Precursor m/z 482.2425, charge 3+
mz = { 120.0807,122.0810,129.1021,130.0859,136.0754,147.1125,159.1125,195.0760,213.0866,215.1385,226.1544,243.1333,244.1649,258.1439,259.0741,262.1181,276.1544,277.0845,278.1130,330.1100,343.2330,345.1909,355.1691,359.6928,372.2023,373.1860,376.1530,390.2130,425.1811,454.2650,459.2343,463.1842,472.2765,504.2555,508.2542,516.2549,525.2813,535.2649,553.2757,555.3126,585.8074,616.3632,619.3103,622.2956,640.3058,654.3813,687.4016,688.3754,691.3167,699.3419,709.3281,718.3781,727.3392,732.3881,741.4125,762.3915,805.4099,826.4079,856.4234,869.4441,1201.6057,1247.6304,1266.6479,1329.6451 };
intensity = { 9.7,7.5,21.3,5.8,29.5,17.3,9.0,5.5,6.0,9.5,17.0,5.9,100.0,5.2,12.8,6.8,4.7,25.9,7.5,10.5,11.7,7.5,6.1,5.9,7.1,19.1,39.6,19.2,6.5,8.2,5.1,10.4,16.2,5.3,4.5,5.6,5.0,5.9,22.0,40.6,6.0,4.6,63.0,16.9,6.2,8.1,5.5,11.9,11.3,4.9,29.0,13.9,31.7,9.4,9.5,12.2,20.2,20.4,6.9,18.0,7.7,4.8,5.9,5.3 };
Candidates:
* KFNYSSVM[Oxidation]EVPK [99%]
Chemical formula: C65H101N15O20S; Monoisotopic mass: 1443.7068 Da; Error: -0.8 ppm; Share of listed intensity explained: 78%; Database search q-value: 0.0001; Measured neutral mass: 1443.706 Da; Residues the ladder does not order: K1-N3
Matched peaks:
244.16	y2
619.31	y5
555.31	y5-CH4SO
376.15	VM[Oxidation]E internal
727.34	b6
136.08	imm. Y
709.33	b6-H2O
277.08	M[Oxidation]E internal
553.28	b4
129.10	y1-H2O
826.41	b7
805.41	y7
390.21	b3
373.19	b3-NH3
147.11	y1
226.15	y2-H2O
622.30	b5-H2O
472.28	y4
718.38	y6
259.07	M[Oxidation]E-H2O internal
343.23	y3
463.18	SVM[Oxidation]E internal
120.08	imm. F
741.41	y7-CH4SO
454.27	y4-H2O
654.38	y6-CH4SO
278.11	NY internal
372.20	b3-H2O
262.12	FN internal
425.18	FNY internal
640.31	b5
355.17	b6-H2O²⁺
359.69	y6²⁺
535.26	b4-H2O
130.09	y1-NH3
525.28	a4
699.34	a6

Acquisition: Source organism: Staphylococcus aureus. Peptides were produced with trypsin as the protease. The mass spectrometer was Q Exactive.